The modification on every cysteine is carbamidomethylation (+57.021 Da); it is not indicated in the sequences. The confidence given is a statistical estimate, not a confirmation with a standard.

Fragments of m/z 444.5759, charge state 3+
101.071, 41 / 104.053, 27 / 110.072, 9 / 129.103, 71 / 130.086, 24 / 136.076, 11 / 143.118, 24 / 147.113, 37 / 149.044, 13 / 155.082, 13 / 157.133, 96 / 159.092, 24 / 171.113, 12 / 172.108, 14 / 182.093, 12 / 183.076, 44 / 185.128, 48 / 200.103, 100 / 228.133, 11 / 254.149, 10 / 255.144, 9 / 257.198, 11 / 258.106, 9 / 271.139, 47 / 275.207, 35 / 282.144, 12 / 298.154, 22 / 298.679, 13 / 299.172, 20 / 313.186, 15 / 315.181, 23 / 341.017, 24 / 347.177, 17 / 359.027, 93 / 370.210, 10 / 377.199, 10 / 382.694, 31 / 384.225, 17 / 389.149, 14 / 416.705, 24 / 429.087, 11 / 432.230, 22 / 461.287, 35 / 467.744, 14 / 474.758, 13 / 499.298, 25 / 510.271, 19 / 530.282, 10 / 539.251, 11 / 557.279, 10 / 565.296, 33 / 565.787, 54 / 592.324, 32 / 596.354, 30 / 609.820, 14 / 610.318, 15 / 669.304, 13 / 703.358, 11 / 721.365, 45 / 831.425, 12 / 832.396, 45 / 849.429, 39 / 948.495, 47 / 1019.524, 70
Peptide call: IAQAVQEMWKK [firm]
Modifications: none
Calculated monoisotopic mass: 1330.7067 Da
Precursor mass error: -0.7 ppm
Intensity explained: 72%
Bonds covered: 10 of 10
Protein match: Oligopeptide ABC transporter (Binding lipoprotein) (BATR1942_03350, A0ABM5LUU7)
Protein's organism: Bacillus atrophaeus
Neutral mass: 1330.706 Da
Peak labels:
200.10: internal-AQ
157.13: a2
129.10: y1-H2O
1019.52: y8
565.79: y9-NH3^2+
185.13: b2
271.14: internal-AQA
948.50: y7
721.37: y5
832.40: y6-NH3
101.07: Imm-Q
849.43: y6
147.11: y1
461.29: y3
275.21: y2
565.30: y9-H2O^2+
592.32: y4
104.05: Imm-M
130.09: y1-NH3
416.71: y6-NH3^2+
143.12: internal-AV-CO
159.09: Imm-W
315.18: internal-WK
299.17: internal-QAV
510.27: y8^2+
384.23: b4
610.32: y10^2+ iso1
313.19: b3
609.82: y10^2+
172.11: internal-AQ-CO
389.15: internal-QEM
474.76: y7^2+
831.43: y6-H2O
171.11: internal-AV
257.20: y2-H2O
703.36: y5-H2O
228.13: internal-VQ
370.21: internal-AQAV
258.11: internal-QE

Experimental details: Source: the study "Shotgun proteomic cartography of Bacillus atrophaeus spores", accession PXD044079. Sample organism: Bacillus atrophaeus ATCC 9372. Sample conditions: strain: ATCC 9372; material: spores; extract: SDS-PAGE single band, trypsin digest. Cleaved with trypsin. The instrument used was Q Exactive HF.